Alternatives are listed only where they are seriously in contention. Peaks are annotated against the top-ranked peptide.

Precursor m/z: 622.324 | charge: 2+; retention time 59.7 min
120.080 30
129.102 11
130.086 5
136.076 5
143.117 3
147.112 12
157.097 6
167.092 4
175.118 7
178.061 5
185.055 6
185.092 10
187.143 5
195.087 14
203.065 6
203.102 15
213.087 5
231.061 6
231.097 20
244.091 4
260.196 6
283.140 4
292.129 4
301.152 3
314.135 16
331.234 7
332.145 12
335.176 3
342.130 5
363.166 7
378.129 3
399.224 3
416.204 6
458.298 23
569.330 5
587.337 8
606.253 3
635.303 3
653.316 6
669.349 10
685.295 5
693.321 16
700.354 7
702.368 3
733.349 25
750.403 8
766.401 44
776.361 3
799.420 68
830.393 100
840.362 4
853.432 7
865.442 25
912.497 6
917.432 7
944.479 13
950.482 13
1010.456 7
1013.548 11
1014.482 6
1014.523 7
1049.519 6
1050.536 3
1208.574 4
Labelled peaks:
147.112	y_1
260.196	y_2
458.298	y_4
587.337	y_5
702.368	y_6
799.420	y_7
912.497	y_8
1013.548	y_9
231.097	b_2
332.145	b_3
129.102	y_1-H2O
130.086	y_1-NH3
569.330	y_5-H2O
213.087	b_2-H2O
314.135	b_3-H2O
203.102	a_2
342.130	internal PDE
653.316	internal PDEPTL
First choice: TETLPDEPTLK, 0.99
Molecular formula: C54H90N12O21 | Calculated mass: 1242.6343 Da | Explained intensity: 33% | Backbone bonds with an ion: 8 of 10 | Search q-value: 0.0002 | Order not fixed by the main ion series: T1-E2, P8-T9

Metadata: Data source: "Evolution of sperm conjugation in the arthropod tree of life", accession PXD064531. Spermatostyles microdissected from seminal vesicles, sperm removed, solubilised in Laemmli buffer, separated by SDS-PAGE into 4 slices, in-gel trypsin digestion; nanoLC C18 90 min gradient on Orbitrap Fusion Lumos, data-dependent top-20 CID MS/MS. The sample: organism: Cuerna striata; material: spermatostyles (pooled from several males); extract: SDS-PAGE gel slice, in-gel tryptic digest; fraction: gel slice 2. The digest was prepared with trypsin. The instrument used was Orbitrap Fusion Lumos.